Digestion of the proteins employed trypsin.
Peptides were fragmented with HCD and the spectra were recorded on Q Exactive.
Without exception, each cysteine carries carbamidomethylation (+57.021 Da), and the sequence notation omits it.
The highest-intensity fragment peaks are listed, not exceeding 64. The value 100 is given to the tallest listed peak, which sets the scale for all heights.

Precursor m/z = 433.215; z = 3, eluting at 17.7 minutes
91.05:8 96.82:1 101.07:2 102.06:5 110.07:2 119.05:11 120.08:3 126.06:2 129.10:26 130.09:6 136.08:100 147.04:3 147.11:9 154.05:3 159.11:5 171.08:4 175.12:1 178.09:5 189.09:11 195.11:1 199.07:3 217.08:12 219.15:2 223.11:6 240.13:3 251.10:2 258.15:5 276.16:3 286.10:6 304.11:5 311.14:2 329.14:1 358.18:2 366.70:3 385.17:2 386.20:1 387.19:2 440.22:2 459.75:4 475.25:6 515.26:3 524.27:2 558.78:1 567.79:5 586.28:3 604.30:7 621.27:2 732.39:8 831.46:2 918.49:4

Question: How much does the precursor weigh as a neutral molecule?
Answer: With 1.00728 as the proton mass, (m/z − 1.00728) × 3 = 1296.623 Da.

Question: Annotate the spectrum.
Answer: 101.07 Q immonium; 102.06 E immonium; 129.10 y1-H2O+; 130.09 y1-NH3+; 136.08 Y immonium; 147.11 y1+; 189.09 SE-CO internal; 199.07 SE-H2O internal; 217.08 SE internal; 223.11 a2+; 251.10 b2+; 258.15 y2-H2O+; 276.16 y2+; 286.10 SES-H2O internal; 304.11 SES internal; 311.14 EAQ-H2O internal; 329.14 EAQ internal; 358.18 y6-NH3++; 366.70 y6++; 386.20 y3-H2O+; 387.19 y3-NH3+; 459.75 y8++; 475.25 y4+; 515.26 y9-H2O++; 524.27 y9++; 558.78 y10-H2O++; 567.79 y10++; 586.28 y5-H2O+; 604.30 y5+; 732.39 y6+; 831.46 y7+; 918.49 y8+

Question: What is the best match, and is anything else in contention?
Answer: YSESVKEAQEK
P(correct): 99%
Next best: -

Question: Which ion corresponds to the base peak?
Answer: m/z 136.08 = Y immonium; the immonium ion of tyrosine.